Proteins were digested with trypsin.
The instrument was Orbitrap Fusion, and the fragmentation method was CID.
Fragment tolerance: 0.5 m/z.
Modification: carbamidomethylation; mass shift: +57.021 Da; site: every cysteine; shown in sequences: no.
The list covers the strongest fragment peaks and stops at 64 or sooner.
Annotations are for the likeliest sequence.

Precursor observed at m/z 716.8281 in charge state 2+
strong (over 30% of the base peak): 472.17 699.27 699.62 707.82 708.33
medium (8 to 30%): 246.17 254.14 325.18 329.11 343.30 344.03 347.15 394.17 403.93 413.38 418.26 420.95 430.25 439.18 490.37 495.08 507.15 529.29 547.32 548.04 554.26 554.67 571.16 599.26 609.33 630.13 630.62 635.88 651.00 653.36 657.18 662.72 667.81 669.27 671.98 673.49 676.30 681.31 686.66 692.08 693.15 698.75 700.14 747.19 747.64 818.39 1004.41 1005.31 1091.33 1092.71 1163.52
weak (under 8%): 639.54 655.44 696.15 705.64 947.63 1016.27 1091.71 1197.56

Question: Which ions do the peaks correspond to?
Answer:
y3 +EAK 347.15
y4 +A 418.26
y5 +E 547.32
y6 +E 676.30
y7 +A 747.19
y8 +A 818.39
y10 +GE 1004.41
y11 +S 1091.33
y5-H2O 529.29
b3-NH3 254.14
b4-NH3 325.18
b8-NH3 669.27
b13-H2O 1197.56
precursor-H2O²⁺ 707.82
y10+i 1005.31

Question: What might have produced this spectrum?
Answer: QAAASGEAAEEAEAK
Est. probability: 0.99

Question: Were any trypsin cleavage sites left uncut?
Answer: Missed cleavages: none.

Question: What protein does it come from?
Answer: FHA domain-containing protein (AB1Y20_006479, A0AB34IXV0), residues 464 to 478.